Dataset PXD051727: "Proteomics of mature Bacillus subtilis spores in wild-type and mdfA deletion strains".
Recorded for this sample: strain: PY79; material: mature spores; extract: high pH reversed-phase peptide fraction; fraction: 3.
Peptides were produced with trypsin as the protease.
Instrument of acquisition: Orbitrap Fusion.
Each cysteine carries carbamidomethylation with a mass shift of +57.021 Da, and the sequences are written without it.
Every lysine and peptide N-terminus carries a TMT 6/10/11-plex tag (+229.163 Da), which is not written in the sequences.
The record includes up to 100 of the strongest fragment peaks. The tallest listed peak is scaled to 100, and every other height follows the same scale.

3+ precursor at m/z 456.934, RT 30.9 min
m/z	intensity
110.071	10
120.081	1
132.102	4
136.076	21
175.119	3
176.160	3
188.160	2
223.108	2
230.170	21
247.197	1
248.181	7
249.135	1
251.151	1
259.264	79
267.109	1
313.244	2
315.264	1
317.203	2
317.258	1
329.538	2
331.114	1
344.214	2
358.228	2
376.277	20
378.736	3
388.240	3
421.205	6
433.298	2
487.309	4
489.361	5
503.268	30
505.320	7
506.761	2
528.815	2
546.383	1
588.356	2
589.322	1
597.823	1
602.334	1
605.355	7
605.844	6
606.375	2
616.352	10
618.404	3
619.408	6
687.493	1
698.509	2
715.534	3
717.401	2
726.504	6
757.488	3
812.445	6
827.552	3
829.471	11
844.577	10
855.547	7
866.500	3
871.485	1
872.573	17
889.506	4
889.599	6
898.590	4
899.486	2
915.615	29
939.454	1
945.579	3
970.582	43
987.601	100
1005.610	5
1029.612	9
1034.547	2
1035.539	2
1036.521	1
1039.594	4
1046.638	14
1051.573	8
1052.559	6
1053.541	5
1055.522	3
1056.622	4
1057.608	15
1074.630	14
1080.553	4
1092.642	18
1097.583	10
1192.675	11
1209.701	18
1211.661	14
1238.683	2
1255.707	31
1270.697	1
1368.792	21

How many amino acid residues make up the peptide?
It has 7 residues.

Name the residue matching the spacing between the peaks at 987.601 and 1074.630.
Measured gap 87.029 versus residue mass 87.032: a match to serine (S).

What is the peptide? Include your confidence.
#1 RKEDSYL (0.85)

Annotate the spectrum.
987.601 = b4 | 970.582 = b4-17 | 230.170 = whole tag | 136.076 = imm. Y | 1368.792 = parent | 872.573 = b3 | 1057.608 = b5-17 | 1046.638 = a5 | 1074.630 = b5 | 844.577 = a3 | 855.547 = b3-17 | 726.504 = b2-17 | 132.102 = y1 | 1056.622 = b5-18 | 715.534 = a2 | 528.815 = b5-18^2 | 602.334 = internal KED

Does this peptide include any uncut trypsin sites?
The number of missed sites is 2: after R1 and K2.

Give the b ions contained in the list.
b3, b4 and b5.

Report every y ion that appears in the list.
y1.